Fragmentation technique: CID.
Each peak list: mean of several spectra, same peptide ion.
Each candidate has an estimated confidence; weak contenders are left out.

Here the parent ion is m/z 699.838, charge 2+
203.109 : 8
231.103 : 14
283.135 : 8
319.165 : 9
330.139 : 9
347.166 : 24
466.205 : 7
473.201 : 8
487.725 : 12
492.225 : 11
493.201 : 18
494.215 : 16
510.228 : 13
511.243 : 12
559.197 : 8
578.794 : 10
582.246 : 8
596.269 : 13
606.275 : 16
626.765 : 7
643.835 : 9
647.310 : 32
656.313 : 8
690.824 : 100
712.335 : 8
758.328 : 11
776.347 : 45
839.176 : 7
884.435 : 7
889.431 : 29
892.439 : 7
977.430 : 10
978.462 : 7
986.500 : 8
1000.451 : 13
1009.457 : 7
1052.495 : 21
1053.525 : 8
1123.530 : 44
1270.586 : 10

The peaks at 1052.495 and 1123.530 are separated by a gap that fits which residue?
The distance between the peaks is 71.035, which fits the residue mass of alanine (A), 71.037.

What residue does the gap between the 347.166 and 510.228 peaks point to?
The gap comes to 163.062. The residue that fits is tyrosine (Y), residue mass 163.063.

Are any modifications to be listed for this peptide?
Modifications to report: none.

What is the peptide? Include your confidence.
QFAYLEEHYAK (confidence 99%)

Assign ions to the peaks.
ion	m/z
y5	647.310
y6	776.347
y7	889.431
y8	1052.495
y9	1123.530
y10	1270.586
b3	347.166
b4	510.228
b10^2	626.765
y6-H2O	758.328
b3-NH3	330.139
b4-H2O	492.225
b4-NH3	493.201
b5-NH3	606.275
b8-H2O	1000.451
b9-H2O^2	582.246
a3	319.165
prec-H2O^2	690.824

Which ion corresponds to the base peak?
m/z 690.824 corresponds to prec-H2O^2, i.e. the whole peptide after loss of water.